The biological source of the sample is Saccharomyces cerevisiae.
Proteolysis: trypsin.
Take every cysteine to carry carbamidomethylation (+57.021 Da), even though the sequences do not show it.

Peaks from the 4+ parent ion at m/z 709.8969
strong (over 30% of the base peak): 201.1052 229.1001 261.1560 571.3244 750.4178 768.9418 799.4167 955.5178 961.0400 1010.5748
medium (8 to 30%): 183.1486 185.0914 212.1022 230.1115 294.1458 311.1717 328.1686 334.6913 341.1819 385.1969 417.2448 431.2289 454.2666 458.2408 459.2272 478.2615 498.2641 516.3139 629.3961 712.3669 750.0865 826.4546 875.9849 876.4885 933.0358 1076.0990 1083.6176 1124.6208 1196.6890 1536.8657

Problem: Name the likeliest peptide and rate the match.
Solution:
1. QTVFLPMVGLVDPDKLKPNDLVGVNK (secure)

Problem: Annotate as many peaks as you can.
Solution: y9 955.5178 | y14^2+ 768.9418 | y18^2+ 961.0400 | b5-H2O 571.3244 | int. PM 229.1001 | y21^3+ 13C 750.4178 | y2 261.1560 | int. PM-CO 201.1052 | y19^2+ 1010.5748 | b7-H2O 799.4167 | y16^2+ 13C 876.4885 | y4 417.2448 | b4-NH3 459.2272 | y10 1083.6176 | int. PDKL 454.2666 | y21^3+ 750.0865 | y21^2+ 1124.6208 | b2-H2O 212.1022 | y15^2+ 826.4546 | y14 1536.8657 | b4-H2O 458.2408 | y20^2+ 1076.0990 | int. PMV 328.1686 | b3-H2O 311.1717 | y16^2+ 875.9849 | int. PDK 341.1819 | b2 230.1115 | y11 1196.6890 | y6 629.3961 | y9^2+ 478.2615 | y5 516.3139

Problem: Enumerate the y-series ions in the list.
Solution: y2, y4, y5, y6, y9, y10, y11, y14, y15, y16, y18, y19, y20 and y21.

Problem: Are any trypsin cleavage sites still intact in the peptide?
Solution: 1, namely after K15.

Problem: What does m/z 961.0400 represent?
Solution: The signal at m/z 961.0400 corresponds to y18^2+, namely the last 18 residues (GLVDPDKLKPNDLVGVNK), charge 2+.